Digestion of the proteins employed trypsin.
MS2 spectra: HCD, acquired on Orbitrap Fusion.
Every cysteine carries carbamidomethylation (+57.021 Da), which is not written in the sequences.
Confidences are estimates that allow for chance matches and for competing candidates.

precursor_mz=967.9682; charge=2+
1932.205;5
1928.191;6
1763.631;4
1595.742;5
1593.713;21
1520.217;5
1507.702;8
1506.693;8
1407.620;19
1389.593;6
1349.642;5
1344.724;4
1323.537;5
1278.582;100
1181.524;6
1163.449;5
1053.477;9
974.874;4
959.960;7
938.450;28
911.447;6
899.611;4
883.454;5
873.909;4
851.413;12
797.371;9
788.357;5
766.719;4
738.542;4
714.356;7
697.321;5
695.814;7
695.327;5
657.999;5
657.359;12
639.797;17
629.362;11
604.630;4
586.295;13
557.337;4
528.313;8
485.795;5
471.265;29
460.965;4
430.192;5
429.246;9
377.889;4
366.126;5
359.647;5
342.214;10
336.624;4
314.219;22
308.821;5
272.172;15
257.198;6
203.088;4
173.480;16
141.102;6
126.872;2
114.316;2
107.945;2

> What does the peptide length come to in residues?
Length: 16 residues.

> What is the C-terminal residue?
Arginine [R].

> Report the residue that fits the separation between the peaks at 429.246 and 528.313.
Spacing 99.067 -> valine (V), residue mass 99.068.

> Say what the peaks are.
272.172 (y2+), 471.265 (y4+), 586.295 (y5+), 714.356 (y6+), 851.413 (y7+), 938.450 (y8+), 1053.477 (y9+), 1181.524 (y10+), 1278.582 (y11+), 639.797 (y11++), 1407.620 (y12+), 1506.693 (y13+), 1593.713 (y14+), 797.371 (y14++), 342.214 (b2+), 429.246 (b3+), 528.313 (b4+), 657.359 (b5+), 1349.642 (b11+), 697.321 (y6-NH3+), 1389.593 (y12-H2O+), 695.814 (y12-NH3++), 788.357 (y14-H2O++), 314.219 (a2+), 629.362 (a5+), 1507.702 (y13+ M+1)

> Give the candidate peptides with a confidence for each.
K[GG]VSVEPQDSHQDAQPR
Certainty: 99%

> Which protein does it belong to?
Solute carrier organic anion transporter family member 2B1 (Slco2b1, Q8BXB6), residues 19 to 34.

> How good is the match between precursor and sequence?
Since the calculated m/z is 967.9694, the error works out to -1.2 ppm.

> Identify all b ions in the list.
b2, b3, b4, b5 and b11.